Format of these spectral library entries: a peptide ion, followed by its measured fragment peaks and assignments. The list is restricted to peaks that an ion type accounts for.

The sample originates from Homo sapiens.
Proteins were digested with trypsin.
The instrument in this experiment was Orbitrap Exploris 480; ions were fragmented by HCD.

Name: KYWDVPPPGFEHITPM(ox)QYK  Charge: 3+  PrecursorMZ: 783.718
(120.081, 18) <imm F>,
(129.102, 100) <y1-18>,
(136.076, 26) <imm Y>,
(147.113, 13) <y1>,
(159.092, 13) <imm W>,
(197.129, 11) <internal-VP>,
(264.169, 7) <a2>,
(274.156, 11) <b2-18>,
(275.138, 9) <b2-17>,
(292.166, 14) <b2>,
(302.115, 16) <internal-WD>,
(310.176, 13) <y2>,
(350.151, 10) <internal-YW>,
(373.156, 10) <internal-PM(ox)Q>,
(401.180, 11) <internal-WDV>,
(438.236, 8) <y3>,
(465.178, 29) <internal-YWD>,
(478.244, 15) <b3>,
(517.262, 10) <y8^2+>,
(593.273, 15) <b4>,
(618.324, 15) <y5-64>,
(625.300, 14) <internal-PPPGFE>,
(682.320, 33) <y5>,
(692.340, 35) <b5>,
(748.882, 35) <y13-64^2+>,
(780.883, 55) <y13^2+>,
(797.408, 61) <y14-64^2+>,
(829.406, 100) <y14^2+>,
(832.457, 9) <y7-64>,
(1033.525, 11) <y8>,
(1463.697, 17) <y12>,
(1496.753, 11) <y13-64>,
(1560.755, 13) <y13>,
(1657.805, 9) <y14>
Estimated confidence: 0.99

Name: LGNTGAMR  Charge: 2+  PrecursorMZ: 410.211
(171.113, 22) <b2>,
(175.119, 30) <y1>,
(216.099, 9) <internal-NT>,
(316.152, 8) <y6-18^2+>,
(316.645, 6) <y6-17^2+>,
(377.198, 6) <y3>,
(434.218, 43) <y4>,
(535.266, 25) <y5>,
(632.282, 13) <y6-17>,
(649.310, 38) <y6>,
(689.301, 34) <y7-17>,
(706.331, 100) <y7>
Estimated confidence: 0.99